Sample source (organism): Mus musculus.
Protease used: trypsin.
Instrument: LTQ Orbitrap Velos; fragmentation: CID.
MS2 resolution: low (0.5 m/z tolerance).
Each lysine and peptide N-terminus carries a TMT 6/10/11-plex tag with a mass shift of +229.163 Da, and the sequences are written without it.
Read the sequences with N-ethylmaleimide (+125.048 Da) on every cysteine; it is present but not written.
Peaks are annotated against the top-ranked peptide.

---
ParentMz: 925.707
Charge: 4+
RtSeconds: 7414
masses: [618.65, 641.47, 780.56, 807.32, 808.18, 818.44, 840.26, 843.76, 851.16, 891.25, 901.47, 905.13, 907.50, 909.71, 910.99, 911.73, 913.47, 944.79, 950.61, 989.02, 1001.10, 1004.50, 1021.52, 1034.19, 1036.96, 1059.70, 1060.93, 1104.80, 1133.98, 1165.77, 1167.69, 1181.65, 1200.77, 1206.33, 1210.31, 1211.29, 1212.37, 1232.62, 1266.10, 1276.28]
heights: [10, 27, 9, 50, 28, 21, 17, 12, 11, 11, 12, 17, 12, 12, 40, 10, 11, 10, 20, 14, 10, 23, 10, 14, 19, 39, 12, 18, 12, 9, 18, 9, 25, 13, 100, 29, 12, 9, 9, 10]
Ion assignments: 840.26: y16(2+), 1059.70: y20(2+), 1210.31: y23(2+) +PGF, 807.32: y23(3+), 907.50: b7, 1181.65: b20(2+)
Proposed peptide: GGADMFVENMPGFPDNIRPSSSGGYWVAAATIR - 90%
Modifications: only the fixed ones
Calculated monoisotopic mass: 3698.7813 Da
Share of listed intensity explained: 30%
Bonds covered: 5 of 32
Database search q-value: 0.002
Source protein: Adipocyte plasma membrane-associated protein (Apmap, Q9D7N9)
Species: Mus musculus
Residues the ladder does not order: G1-V7, E8-M10, P11-F13, P14-I17, R18-S20, S21-R33